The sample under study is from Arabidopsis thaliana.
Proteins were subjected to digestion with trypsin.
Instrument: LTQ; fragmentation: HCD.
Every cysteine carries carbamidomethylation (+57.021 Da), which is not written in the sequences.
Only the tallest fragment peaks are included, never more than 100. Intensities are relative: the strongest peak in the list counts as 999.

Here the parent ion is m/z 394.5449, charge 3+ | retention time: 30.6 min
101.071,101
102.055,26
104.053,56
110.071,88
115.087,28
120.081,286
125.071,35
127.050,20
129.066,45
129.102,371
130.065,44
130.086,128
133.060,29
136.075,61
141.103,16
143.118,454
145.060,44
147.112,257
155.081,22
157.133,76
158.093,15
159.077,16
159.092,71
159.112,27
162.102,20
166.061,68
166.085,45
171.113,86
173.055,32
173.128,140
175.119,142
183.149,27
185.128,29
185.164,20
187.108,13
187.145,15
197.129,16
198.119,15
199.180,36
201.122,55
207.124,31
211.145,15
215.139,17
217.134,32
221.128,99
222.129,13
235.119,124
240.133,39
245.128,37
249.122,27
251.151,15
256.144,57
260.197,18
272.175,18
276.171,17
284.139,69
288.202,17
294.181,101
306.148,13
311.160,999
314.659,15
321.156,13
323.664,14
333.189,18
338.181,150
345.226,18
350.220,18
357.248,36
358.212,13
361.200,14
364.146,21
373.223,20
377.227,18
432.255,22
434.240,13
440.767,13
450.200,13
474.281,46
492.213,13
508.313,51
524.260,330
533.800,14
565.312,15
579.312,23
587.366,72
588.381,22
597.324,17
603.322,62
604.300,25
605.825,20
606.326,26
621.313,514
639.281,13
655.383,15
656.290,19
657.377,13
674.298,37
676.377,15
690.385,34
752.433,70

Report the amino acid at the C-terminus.
K = lysine.

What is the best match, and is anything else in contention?
DGEKPFITFK - 99%

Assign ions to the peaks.
147.11,y1 +K
294.18,y2 +F
198.12,y3++ +T
508.31,y4 +I
655.38,y5 +F
752.43,y6 +P
440.77,y7++ +K
533.80,y9++ +GE
173.06,b2 +DG
129.10,y1-H2O
130.09,y1-NH3
276.17,y2-H2O
432.26,y7-NH3++
145.06,a2
102.06,immonium E
120.08,immonium F

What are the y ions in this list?
y1, y2, y3, y4, y5, y6, y7 and y9.